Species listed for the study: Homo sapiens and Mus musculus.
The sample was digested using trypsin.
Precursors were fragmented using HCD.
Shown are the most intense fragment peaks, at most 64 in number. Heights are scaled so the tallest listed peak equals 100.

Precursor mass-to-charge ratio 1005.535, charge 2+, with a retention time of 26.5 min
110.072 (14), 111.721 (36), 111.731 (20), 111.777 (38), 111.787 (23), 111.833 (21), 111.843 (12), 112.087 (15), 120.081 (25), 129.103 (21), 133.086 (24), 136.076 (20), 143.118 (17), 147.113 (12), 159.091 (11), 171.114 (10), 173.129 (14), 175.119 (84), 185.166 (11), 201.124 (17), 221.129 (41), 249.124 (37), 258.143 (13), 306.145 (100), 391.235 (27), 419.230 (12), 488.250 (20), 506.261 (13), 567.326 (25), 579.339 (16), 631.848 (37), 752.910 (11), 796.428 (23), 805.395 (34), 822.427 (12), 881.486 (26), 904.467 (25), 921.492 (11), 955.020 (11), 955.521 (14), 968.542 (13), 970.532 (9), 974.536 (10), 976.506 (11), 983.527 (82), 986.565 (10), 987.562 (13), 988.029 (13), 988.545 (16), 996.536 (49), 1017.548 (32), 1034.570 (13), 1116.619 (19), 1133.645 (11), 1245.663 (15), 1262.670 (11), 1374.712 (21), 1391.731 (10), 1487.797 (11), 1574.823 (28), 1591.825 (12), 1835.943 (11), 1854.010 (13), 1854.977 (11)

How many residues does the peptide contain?
17 residues in total.

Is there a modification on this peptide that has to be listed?
Nope.

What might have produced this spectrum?
* TFGISLEEVLVNEFTRR, probability 0.99

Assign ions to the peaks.
112.087: Imm-R-NH3 | 120.081: Imm-F | 143.118: int(GI-CO) | 171.114: int(GI) | 173.129: int(IS-CO) | 175.119: y1+ | 201.124: int(IS) | 221.129: a2+ | 249.124: b2+ | 258.143: int(GIS) | 306.145: b3+ | 391.235: a4+ | 419.230: b4+ | 488.250: b5-H2O+ | 506.261: b5+ | 567.326: y9++ | 579.339: y4+ | 631.848: y10++ | 752.910: y12++ | 796.428: y13++ | 805.395: y6-NH3+ | 822.427: y6+ | 881.486: y15++ | 904.467: y7-NH3+ | 921.492: y7+ | 955.020: y16++ | 955.521: y16++ M+1 | 976.506: b9+ | 996.536: p-H2O++ | 1017.548: y8-NH3+ | 1034.570: y8+ | 1116.619: y9-NH3+ | 1133.645: y9+ | 1245.663: y10-NH3+ | 1374.712: y11-NH3+ | 1391.731: y11+ | 1487.797: y12-NH3+ | 1574.823: y13-NH3+ | 1835.943: b16+

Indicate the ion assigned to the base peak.
m/z 306.145 is due to b3+, that is, the first 3 residues (TFG), charge 1+.

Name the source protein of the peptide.
Rho GTPase-activating protein 36 (ARHGAP36, Q6ZRI8, Homo sapiens), residues 112 to 128.

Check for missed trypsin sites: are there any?
No cut occurred after R16, so the count is 1.

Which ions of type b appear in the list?
b2, b3, b4, b5, b9 and b16.